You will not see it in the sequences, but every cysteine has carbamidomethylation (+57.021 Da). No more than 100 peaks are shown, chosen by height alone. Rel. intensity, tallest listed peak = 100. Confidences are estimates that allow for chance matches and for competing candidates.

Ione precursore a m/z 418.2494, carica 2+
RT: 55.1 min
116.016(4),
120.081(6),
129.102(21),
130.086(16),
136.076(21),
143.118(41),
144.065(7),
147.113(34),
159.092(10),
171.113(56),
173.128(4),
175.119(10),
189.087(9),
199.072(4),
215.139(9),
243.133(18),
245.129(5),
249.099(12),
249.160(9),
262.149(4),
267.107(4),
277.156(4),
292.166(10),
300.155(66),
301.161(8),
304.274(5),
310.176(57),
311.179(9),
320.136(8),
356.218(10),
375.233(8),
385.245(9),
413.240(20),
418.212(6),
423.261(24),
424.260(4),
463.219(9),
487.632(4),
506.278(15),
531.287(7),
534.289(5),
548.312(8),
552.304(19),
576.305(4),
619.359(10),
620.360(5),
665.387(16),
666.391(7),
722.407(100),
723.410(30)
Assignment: IGLELYK, 0.99
Modified residues: none
Calculated monoisotopic mass: 834.4851 Da
Matched intensity: 79%
Bonds covered: 6 of 6
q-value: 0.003
Precursor neutral mass: 834.484 Da
Cleavage: one end was not made by the enzyme
Order not shown by the fragments: none
Labelled peaks:
m/z 722.407: y6
m/z 300.155: int GLE
m/z 310.176: y2
m/z 171.113: b2
m/z 143.118: a2
m/z 147.113: y1
m/z 723.410: y6 iso1
m/z 423.261: y3
m/z 136.076: immonium Y
m/z 129.102: y1-H2O
m/z 413.240: b4
m/z 552.304: y4
m/z 243.133: int LE
m/z 130.086: y1-NH3
m/z 665.387: y5
m/z 356.218: int LEL
m/z 292.166: y2-H2O
m/z 311.179: y2 iso1
m/z 249.160: int LY-CO
m/z 385.245: a4
m/z 215.139: int LE-CO
m/z 301.161: int GLE iso1
m/z 666.391: y5 iso1
m/z 534.289: y4-H2O
m/z 277.156: int LY
m/z 424.260: y3 iso1

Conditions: Source organism: Homo sapiens. Recorded for this sample: material: urine; method: Orbitrap Exploris 480, FAIMS 3 compensation voltages, 180 min gradient. Proteolysis was carried out with trypsin. MS/MS fragmentation: HCD.